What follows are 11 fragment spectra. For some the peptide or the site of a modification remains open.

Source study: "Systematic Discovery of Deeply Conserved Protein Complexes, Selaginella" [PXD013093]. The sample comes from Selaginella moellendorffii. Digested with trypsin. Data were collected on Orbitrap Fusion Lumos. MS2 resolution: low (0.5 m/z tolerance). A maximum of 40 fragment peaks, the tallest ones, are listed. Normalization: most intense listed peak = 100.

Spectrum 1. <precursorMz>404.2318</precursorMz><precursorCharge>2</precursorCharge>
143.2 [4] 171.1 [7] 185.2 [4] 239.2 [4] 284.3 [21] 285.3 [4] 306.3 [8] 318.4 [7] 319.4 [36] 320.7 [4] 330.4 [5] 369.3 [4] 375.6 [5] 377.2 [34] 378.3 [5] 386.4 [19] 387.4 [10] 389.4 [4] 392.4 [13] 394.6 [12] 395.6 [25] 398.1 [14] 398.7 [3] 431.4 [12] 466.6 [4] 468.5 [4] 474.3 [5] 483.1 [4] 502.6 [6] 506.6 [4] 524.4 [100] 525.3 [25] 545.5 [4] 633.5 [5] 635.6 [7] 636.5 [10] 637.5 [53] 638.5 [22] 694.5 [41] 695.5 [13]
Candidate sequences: {"LGLFAMR": "95%"}
Measured neutral mass: 806.449 Da
Fragment annotation: y2 306.3 | y3 377.2 | y4 524.4 | y5 637.5 | y5²⁺ 319.4 | y6 694.5 | b3 284.3 | b4 431.4 | b6 633.5 | a2 143.2 | p-H2O²⁺ 395.6 | y3 13C 378.3 | y4 13C 525.3 | y5 13C 638.5 | y6 13C 695.5

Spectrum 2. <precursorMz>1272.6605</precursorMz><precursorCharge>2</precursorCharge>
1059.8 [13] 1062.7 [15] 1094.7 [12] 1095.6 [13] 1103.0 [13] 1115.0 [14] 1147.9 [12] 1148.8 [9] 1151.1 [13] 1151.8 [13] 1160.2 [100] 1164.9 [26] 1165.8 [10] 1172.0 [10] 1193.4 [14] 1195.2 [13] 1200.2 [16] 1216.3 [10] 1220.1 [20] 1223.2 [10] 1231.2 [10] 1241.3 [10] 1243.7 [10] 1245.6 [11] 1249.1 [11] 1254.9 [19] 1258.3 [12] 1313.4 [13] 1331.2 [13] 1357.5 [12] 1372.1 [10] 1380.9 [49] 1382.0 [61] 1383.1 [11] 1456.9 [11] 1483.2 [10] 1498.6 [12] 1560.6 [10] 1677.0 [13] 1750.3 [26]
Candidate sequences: {"LLPAWNTPTGIPYTTVNLASGDSR": "30%"}
Measured neutral mass: 2543.306 Da
Fragment annotation: y13 1380.9 | y23²⁺ 1216.3 | b11 1164.9 | b12-H2O 1243.7 | b11 13C 1165.8

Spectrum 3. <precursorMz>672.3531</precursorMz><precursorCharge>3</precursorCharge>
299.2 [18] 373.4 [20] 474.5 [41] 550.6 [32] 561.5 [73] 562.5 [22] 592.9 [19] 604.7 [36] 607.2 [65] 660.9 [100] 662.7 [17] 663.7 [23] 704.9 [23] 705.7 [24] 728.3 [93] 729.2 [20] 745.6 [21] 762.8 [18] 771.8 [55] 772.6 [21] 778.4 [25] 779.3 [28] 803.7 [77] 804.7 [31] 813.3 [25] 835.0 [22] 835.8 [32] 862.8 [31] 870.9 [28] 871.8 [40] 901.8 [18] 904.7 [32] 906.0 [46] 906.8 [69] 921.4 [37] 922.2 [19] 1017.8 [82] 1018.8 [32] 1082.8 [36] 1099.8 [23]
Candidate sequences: {"LAHLYEAGEDIELSTVVR": "90%"}
Measured neutral mass: 2014.037 Da
Fragment annotation: y3 373.4 | y4 474.5 | y5 561.5 | y7 803.7 | b10 1099.8 | b10²⁺ 550.6 | b11²⁺ 607.2 | b13²⁺ 728.3 | b14²⁺ 771.8 | b16²⁺ 871.8 | b17²⁺ 921.4 | b12-H2O²⁺ 662.7 | b14-H2O²⁺ 762.8 | b15-H2O²⁺ 813.3 | y5 13C 562.5 | y7 13C 804.7

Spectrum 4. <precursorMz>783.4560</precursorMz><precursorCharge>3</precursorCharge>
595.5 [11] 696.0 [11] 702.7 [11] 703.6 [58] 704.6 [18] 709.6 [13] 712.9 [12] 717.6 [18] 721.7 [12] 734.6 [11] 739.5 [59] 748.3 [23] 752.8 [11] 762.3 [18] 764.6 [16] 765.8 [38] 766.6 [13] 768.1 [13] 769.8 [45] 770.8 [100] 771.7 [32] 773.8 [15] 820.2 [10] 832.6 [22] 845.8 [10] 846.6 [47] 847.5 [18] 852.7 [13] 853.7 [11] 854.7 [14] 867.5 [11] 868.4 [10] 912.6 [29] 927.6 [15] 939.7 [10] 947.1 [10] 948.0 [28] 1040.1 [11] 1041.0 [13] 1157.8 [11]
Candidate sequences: no confident match
Measured neutral mass: 2347.346 Da

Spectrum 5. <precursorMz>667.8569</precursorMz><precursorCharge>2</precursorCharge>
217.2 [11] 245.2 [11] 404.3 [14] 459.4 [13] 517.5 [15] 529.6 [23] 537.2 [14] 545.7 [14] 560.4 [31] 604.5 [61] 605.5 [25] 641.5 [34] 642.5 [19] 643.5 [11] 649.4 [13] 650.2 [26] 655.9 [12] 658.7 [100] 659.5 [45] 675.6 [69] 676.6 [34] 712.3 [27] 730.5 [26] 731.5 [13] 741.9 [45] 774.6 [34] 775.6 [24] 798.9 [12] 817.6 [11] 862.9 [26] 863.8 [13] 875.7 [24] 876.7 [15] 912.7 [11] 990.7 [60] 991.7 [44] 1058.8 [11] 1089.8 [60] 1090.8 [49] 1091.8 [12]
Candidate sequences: {"FKEREQQLEK": "35%", "M(ox)NGLSRVQREK picked at isotope +1": "5%"}
Measured neutral mass: 1333.699 Da
Fragment annotation under the best match: y4 517.5 | y6 774.6 | p-H2O²⁺ 658.7

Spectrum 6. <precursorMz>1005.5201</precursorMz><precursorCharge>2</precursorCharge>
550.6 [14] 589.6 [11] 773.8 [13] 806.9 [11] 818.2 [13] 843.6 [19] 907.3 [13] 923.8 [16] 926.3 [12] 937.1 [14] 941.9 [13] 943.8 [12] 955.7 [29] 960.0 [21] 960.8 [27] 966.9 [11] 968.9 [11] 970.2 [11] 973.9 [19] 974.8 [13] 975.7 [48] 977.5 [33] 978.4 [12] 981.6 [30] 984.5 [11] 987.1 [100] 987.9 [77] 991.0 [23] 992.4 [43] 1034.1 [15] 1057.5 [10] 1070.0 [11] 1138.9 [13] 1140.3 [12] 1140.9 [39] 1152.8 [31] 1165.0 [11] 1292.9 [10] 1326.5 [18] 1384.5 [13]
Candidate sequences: {"THNKTDQAKAAAEQVLER": "55%", "IGASASEFSSIEELSNIKK": "5%"}
Measured neutral mass: 2009.026 Da
Fragment annotation under the best match: no ion series assigned

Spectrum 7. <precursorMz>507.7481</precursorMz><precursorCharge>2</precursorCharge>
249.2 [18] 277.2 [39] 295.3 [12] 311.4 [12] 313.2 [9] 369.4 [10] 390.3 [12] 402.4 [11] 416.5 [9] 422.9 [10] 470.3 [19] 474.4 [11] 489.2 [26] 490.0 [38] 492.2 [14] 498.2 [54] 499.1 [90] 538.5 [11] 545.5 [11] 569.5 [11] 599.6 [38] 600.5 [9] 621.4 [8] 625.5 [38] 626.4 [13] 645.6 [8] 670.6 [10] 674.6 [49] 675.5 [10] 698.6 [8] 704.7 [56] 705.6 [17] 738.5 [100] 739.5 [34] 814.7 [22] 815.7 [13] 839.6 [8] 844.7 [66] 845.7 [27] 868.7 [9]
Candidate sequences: {"FELSTFDR": "25%"}
Measured neutral mass: 1013.482 Da
Fragment annotation: y4 538.5 | y5 625.5 | y5²⁺ 313.2 | y6 738.5 | b2 277.2 | b3 390.3 | a2 249.2 | p-H2O²⁺ 499.1 | y5 13C 626.4 | y6 13C 739.5

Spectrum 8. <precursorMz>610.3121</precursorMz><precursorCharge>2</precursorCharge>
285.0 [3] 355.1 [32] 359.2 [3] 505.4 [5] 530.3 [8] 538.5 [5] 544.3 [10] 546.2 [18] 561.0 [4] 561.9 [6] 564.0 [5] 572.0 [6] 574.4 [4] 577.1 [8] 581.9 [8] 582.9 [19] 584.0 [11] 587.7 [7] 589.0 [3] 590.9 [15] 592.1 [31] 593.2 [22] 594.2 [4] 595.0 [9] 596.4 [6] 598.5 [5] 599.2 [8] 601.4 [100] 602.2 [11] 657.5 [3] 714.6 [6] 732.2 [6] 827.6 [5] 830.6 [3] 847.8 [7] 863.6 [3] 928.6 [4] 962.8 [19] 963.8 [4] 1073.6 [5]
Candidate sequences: unidentified
Measured neutral mass: 1218.610 Da

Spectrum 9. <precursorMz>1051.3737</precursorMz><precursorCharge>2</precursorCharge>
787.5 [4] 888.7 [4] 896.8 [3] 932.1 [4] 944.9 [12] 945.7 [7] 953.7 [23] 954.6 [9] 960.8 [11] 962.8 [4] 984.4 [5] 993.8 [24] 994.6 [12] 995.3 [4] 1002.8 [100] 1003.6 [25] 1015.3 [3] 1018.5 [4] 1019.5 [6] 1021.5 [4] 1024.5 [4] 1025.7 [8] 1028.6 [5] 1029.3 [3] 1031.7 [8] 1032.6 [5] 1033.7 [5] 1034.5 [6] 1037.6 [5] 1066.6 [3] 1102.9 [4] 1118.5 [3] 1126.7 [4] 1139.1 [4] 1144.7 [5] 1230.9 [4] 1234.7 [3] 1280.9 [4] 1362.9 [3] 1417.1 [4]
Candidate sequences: unassigned
Measured neutral mass: 2100.733 Da

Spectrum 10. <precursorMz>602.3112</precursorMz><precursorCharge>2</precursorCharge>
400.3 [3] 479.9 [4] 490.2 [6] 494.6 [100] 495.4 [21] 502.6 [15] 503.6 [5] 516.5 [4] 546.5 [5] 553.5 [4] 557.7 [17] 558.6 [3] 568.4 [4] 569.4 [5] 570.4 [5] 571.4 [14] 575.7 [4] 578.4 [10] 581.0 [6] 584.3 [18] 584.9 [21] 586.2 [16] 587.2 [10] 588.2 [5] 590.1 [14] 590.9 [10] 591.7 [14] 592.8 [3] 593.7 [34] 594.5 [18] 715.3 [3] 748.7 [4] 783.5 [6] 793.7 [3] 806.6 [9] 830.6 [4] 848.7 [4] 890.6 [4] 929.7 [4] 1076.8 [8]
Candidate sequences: no confident match
Measured neutral mass: 1202.608 Da

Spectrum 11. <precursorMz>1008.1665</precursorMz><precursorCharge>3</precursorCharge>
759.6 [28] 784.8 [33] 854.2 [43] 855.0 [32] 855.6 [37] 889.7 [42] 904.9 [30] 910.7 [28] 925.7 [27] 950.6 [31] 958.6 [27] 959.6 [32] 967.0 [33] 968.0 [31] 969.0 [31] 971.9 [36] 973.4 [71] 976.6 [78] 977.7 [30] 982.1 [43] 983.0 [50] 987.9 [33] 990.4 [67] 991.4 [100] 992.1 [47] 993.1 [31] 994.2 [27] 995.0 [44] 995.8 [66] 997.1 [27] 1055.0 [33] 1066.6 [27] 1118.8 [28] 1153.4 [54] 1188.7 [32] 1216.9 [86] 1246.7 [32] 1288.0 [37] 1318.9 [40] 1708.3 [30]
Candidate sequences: no peptide assigned
Measured neutral mass: 3021.478 Da